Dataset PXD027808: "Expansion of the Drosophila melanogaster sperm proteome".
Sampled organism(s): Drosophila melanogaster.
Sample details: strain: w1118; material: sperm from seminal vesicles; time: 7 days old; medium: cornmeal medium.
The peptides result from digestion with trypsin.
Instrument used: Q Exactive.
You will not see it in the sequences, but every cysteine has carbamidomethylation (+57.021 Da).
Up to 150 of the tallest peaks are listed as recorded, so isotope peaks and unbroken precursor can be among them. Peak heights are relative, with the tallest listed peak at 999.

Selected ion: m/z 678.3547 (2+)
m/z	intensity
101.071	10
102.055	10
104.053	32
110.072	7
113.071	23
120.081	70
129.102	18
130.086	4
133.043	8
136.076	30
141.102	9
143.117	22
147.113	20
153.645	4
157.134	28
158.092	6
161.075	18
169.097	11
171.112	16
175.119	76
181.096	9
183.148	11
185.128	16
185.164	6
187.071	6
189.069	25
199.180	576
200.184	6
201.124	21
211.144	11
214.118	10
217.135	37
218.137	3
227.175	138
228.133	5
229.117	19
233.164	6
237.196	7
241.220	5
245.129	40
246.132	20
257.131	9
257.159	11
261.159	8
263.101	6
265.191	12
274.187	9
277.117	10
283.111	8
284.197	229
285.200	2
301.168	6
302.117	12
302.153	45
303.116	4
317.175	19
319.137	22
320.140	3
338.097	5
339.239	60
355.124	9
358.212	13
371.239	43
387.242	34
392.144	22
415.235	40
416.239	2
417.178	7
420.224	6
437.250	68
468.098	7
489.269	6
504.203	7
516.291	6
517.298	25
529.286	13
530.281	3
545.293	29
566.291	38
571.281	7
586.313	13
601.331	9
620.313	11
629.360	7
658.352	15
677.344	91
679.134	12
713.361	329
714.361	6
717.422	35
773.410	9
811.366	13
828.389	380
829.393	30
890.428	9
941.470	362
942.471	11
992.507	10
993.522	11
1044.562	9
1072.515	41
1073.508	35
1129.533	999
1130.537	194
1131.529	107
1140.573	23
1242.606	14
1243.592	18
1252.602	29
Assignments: 175.119 y1; 274.187 y2; 437.250 y3; 566.291 y4; 713.361 y5; 828.389 y6; 941.470 y7; 1072.515 y8; 1129.533 y9; 1242.606 y10; 227.175 b2; 284.197 b3; 415.235 b4; 158.092 y1-NH3; 257.159 y2-NH3; 420.224 y3-NH3; 811.366 y6-NH3; 199.180 a2; 387.242 a4; 143.117 IG-CO internal; 161.075 GM-CO internal; 171.112 IG internal; 189.069 GM internal; 201.124 ID-CO internal; 229.117 ID internal; 263.101 DF internal; 277.117 FE internal; 302.153 IGM internal; 392.144 DFE internal; 417.178 GMID internal; 102.055 immonium E; 104.053 immonium M; 120.081 immonium F; 136.076 immonium Y; 200.184 a2 iso1; 285.200 b3 iso1; 416.239 b4 iso1; 714.361 y5 iso1; 829.393 y6 iso1; 942.471 y7 iso1; 1130.537 y9 iso1
Rank 1: LIGMIDFEYVR
Confidence: confident
Modified residues: none | Chemical formula: C63H98N14O17S | Bonds covered: 10 of 10 | Taxon: Drosophila melanogaster | Measured neutral mass: 1354.695 Da | Order not shown by the fragments: none